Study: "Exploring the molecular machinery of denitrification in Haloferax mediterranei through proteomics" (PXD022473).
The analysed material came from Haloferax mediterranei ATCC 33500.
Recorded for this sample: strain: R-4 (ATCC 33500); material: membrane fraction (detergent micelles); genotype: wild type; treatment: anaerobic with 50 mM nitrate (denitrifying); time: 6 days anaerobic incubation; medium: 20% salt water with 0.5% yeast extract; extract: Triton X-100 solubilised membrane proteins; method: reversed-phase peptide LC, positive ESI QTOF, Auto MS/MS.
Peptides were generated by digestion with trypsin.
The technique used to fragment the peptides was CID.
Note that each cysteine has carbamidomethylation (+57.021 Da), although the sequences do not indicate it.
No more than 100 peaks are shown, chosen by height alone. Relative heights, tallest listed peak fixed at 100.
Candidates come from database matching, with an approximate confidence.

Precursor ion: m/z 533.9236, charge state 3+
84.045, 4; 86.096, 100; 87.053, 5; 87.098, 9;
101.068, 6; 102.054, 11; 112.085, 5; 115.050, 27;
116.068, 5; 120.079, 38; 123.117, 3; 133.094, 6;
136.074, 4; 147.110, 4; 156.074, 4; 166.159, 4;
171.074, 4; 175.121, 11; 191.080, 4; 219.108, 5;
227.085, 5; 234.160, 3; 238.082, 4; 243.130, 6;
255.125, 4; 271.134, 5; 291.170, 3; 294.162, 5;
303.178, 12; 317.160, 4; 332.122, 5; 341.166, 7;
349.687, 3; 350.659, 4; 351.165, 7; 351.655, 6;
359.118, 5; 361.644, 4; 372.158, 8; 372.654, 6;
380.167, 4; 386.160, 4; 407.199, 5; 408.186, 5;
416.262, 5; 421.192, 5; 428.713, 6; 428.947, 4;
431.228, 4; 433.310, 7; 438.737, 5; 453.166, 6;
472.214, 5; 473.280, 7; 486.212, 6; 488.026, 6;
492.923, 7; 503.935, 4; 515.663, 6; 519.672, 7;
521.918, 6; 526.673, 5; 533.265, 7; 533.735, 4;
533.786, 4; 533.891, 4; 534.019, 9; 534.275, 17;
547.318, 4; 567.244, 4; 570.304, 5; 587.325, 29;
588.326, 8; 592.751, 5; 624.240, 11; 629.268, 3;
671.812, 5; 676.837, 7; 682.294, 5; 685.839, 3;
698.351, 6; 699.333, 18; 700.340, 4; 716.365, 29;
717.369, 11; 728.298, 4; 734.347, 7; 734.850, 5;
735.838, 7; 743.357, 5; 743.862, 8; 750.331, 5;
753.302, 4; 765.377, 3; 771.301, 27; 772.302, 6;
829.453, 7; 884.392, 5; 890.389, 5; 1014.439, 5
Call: [Carbamyl]-ADEHQFIENGLQR
Estimated confidence: 0.85
Could also be: anything else, probability 0.15
Mods: carbamylation on the N-terminus; Chemical formula: C67H102N22O24; Theoretical neutral mass: 1598.7437 Da; Intensity explained: 58%; Backbone bonds with an ion: 11 of 12; Source protein: Small ribosomal subunit protein uS3 (rps3P, I3R7Q3); Position in protein: 2-14; Organism: Haloferax mediterranei; Observed mass: 1598.749 Da; Stretches of unproven order: H4-Q5
Peak labels: imm. L/I = 86.096, imm. F = 120.079, y6 = 716.365, y5 = 587.325, b1 = 115.050, b6 = 771.301, y6-NH3 = 699.333, y2 = 303.178, y6 isotope = 717.369, imm. E = 102.054, b5 = 624.240, y1 = 175.121, imm. L/I isotope = 87.098, y5 isotope = 588.326, y12^2+ isotope = 743.862, y12-H2O^2+ = 734.347, y11-H2O^2+ = 676.837, y7 = 829.453, y4 = 473.280, b6 isotope = 772.302, y6-H2O = 698.351, b7 = 884.392, y3 = 416.262, y12^2+ = 743.357, imm. R-NH3 = 112.085, y12-H2O^2+ isotope = 734.850, b10^2+ = 592.751, y5^2+ = 294.162, y5-NH3 = 570.304, b3 = 359.118, imm. E-H2O = 84.045, y6-NH3 isotope = 700.340, b6^2+ = 386.160, b6-H2O = 753.302, y6-H2O^2+ = 349.687, y11^2+ = 685.839